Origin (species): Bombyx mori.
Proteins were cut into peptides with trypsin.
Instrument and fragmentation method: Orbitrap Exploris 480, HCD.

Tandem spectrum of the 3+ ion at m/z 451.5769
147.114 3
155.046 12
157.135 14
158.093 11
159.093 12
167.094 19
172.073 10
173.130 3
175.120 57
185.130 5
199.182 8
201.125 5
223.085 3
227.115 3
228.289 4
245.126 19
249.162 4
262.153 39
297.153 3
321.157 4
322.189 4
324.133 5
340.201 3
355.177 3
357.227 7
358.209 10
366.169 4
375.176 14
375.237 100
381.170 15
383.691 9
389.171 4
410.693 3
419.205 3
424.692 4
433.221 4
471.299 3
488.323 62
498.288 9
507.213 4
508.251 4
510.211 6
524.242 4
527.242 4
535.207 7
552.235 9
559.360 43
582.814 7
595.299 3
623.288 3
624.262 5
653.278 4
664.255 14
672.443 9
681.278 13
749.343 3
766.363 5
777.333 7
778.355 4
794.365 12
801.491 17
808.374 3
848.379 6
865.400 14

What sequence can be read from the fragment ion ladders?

The precursor sits at m/z 451.5769 with charge 3+, so the neutral mass is 1351.709 Da.

y series read C-terminus first; origin at water plus a proton (19.018):
y1 175.120: +156.102 = R
y2 262.153: +87.033 = S
y3 375.237: +113.084 = L/I
y4 488.323: +113.086 = L/I
y5 559.360: +71.037 = A
y6 672.443: +113.083 = L/I
y7 801.491: +129.048 = E
From the final y ion to the full peptide (MH+): 551.23 = a gap, left open

b fragments, read from the N-terminus, starting with one proton (1.007):
b2 172.073: +171.066 = a gap that could be G + N
b 552.235: +380.162 = a gap, left open
b 681.278: +129.043 = E
b 794.365: +113.087 = L/I
b 865.400: +71.035 = A

Result: <171.066><380.162>ELALLSR, incomplete where a mass is shown. L is written for L/I.

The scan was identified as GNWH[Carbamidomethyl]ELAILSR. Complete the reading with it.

Gap 171.066 -> GN (171.064)
Gap 380.162 -> WH[Carbamidomethyl] (380.160)
Its calculated mass is 1351.700 Da, and the precursor gives 1351.709.

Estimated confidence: 90%
Peaks accounted for: y3 375.237, y4 488.323, y1 175.120, y5 559.360, y2 262.153, y2-17 245.126, y7 801.491, internal WH[Carbamidomethyl] 381.170, b7 865.400, internal LA-28 157.135, b5-17 664.255, b5 681.278, b6 794.365, b2-17 155.046, imm. W 159.093, y1-17 158.093, b2 172.073, y3-17 358.209, y6 672.443, y8^2+ 498.288, b4 552.235, b6-17 777.333, y9-17^2+ 582.814, b4-17 535.207, y3-18 357.227, internal WH[Carbamidomethyl]E 510.211, b7-17 848.379, internal LA 185.130, internal H[Carbamidomethyl]E 324.133, internal LS 201.125, a6 766.363, a4 524.242, b6-17^2+ 389.171, b7-17^2+ 424.692, internal H[Carbamidomethyl]ELA 508.251, y4-17 471.299, internal LS-28 173.130